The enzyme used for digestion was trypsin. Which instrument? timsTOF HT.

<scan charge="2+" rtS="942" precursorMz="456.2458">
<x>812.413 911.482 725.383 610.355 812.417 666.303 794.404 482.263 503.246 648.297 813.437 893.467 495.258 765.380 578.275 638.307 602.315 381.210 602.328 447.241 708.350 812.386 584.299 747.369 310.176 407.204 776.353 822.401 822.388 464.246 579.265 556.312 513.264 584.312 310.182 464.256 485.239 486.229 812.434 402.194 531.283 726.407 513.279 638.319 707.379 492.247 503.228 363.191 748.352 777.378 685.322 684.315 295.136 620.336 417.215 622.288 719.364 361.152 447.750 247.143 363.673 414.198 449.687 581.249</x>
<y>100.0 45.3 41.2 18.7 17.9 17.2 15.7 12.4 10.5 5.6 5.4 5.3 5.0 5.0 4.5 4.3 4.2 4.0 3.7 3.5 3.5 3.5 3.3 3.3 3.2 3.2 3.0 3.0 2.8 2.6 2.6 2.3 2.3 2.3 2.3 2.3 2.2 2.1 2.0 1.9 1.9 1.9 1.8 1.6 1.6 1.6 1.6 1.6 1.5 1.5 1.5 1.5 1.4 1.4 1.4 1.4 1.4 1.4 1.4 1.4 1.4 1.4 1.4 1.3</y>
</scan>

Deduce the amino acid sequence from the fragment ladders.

A neutral mass of 910.477 Da follows from the precursor at m/z 456.2458 with charge 2+.

y ions in order from the C-terminus, measured from water plus a proton (19.018):
y2 310.176: +291.158 = a gap that may be K + Y (this step gives no order)
y3 381.210: +71.034 = A
y4 482.263: +101.053 = T
y5 610.355: +128.092 = K
y6 725.383: +115.028 = D
y7 812.413: +87.030 = S
From the final y ion to the whole peptide (MH+): 99.07 = V

Reading from the N-terminal end, the b series starts at a proton (1.007):
b 531.283: +530.276 = residues left unassigned
b 602.315: +71.032 = A
b 765.380: +163.065 = Y
Step from the final b ion to the whole peptide (MH+ - H2O): 128.09 = K

The peptide comes out as VSDKTAYK, calculated mass 910.476 Da.

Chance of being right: 0.99
Matched peaks: 310.176 is y2, 381.210 is y3, 482.263 is y4, 610.355 is y5, 725.383 is y6, 363.191 is y6++, 812.413 is y7, 531.283 is b5, 602.315 is b6, 765.380 is b7, 464.246 is y4-H2O, 707.379 is y6-H2O, 708.350 is y6-NH3, 794.404 is y7-H2O, 513.264 is b5-H2O, 584.299 is b6-H2O, 747.369 is b7-H2O, 748.352 is b7-NH3, 447.241 is parent-H2O++, 911.482 is parent